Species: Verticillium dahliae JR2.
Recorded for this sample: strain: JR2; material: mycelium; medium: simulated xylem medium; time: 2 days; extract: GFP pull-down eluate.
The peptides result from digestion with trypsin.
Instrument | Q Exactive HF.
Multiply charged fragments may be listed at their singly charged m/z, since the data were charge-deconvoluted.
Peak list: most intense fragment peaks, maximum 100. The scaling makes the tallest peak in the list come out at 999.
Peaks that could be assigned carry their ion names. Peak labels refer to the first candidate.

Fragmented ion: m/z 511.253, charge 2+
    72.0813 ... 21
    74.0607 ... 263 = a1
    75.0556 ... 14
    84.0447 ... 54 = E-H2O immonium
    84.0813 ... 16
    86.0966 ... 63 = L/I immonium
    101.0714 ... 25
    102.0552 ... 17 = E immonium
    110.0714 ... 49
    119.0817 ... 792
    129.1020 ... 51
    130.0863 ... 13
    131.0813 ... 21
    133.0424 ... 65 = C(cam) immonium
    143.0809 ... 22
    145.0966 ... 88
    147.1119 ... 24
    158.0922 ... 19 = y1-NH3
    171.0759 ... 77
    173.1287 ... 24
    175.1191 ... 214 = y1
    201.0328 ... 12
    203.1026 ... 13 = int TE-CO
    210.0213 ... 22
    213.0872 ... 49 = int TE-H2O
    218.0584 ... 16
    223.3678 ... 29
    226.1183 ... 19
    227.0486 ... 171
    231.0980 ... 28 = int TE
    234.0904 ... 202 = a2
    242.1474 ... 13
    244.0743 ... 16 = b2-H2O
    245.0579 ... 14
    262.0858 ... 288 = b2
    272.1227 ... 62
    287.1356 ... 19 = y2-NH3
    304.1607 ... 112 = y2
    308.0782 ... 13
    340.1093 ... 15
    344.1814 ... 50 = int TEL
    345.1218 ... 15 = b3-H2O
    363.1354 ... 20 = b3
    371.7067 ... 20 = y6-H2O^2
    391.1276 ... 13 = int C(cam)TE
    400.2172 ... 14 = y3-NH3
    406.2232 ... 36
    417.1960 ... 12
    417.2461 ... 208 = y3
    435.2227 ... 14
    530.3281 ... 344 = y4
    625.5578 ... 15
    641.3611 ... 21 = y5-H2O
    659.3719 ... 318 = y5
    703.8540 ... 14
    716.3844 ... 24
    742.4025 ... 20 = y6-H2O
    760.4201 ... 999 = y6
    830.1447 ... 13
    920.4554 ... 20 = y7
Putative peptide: TC(cam)TELLER (99%)
Elemental formula: C41H72N12O16S
Monoisotopic mass: 1020.4910 Da
Intensity explained: 67%
Bonds covered: 7 of 7
Measured neutral mass: 1020.491 Da
Order not fixed by the main ion series: none